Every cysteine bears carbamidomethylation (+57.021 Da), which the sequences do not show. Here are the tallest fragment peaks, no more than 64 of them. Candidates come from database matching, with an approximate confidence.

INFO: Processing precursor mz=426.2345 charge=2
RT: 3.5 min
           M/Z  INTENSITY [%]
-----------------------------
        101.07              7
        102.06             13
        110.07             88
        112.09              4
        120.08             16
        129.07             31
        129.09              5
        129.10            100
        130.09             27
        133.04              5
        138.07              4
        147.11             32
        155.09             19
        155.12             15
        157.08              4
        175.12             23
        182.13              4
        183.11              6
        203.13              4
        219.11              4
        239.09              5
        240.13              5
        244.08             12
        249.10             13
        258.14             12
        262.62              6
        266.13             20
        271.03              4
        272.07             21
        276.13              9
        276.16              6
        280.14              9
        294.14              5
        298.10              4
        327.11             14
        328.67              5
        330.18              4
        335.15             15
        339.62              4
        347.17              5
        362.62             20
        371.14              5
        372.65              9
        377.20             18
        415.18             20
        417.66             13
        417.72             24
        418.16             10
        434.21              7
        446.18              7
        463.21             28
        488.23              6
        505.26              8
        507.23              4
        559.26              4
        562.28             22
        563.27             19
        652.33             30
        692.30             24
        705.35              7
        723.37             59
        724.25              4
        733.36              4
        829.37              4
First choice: KAFQTEK (confident)
Precursor mass error: -0.5 ppm
Cleavages seen: 6 of 6
Source protein: Angiotensinogen (ANGT, B5X4A7)
Protein positions: 262-268
Peak assignments: 147.11: y1, 276.16: y2, 377.20: y3, 505.26: y4, 652.33: y5, 723.37: y6, 705.35: b6, 129.10: y1-H2O, 130.09: y1-NH3, 258.14: y2-H2O, 488.23: y4-NH3, 182.13: b2-H2O, 183.11: b2-NH3, 330.18: b3-NH3, 417.72: precursor-NH3++, 347.17: internal-AFQ, 101.07: Q immonium, 102.06: E immonium, 120.08: F immonium

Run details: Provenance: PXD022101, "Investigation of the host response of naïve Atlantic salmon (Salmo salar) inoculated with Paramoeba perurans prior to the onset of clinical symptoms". The sample was sourced from Salmo salar. Recorded for this sample: material: blood serum. Digestion: trypsin. Which instrument and fragmentation? Q Exactive and HCD.